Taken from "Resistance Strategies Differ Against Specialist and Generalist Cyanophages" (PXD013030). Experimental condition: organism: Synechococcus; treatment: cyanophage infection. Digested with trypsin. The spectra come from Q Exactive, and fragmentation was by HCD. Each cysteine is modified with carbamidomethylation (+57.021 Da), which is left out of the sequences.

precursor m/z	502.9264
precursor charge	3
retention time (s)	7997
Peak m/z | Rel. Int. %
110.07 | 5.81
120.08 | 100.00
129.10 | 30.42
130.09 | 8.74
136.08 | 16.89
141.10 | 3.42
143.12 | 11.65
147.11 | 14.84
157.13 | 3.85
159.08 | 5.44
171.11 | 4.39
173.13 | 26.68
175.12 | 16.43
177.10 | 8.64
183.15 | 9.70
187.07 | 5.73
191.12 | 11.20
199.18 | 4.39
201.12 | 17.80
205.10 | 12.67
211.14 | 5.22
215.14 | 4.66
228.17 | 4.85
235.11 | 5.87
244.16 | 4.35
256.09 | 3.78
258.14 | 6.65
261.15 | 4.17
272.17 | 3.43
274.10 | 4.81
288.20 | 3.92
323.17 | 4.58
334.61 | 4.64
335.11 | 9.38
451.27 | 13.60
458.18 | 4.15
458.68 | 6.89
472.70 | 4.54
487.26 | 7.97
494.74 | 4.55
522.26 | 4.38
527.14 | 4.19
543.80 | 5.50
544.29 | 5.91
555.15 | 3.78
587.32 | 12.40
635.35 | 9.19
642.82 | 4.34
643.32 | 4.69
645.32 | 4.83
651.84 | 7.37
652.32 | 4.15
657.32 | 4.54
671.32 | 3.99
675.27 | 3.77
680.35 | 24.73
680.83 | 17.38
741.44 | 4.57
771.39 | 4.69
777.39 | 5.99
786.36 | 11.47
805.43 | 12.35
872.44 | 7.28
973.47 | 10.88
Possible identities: {"FGESLTTARPWNK": "confident"}
Chemical formula: C68H103N19O20
Calculated monoisotopic mass: 1505.7627 Da
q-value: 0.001
Stretches of unproven order: T6-W11
Fragment annotation: 120.08 immonium F | 129.10 y1-H2O | 130.09 y1-NH3 | 147.11 y1 | 177.10 a2 | 205.10 b2 | 256.09 internal GES-H2O | 261.15 y2 | 274.10 internal GES | 487.26 y8 2+ | 522.26 b10-NH3 2+ | 543.80 y9 2+ | 587.32 y10 2+ | 643.32 y11-NH3 2+ | 651.84 y11 2+ | 680.35 y12 2+ | 680.83 b12 2+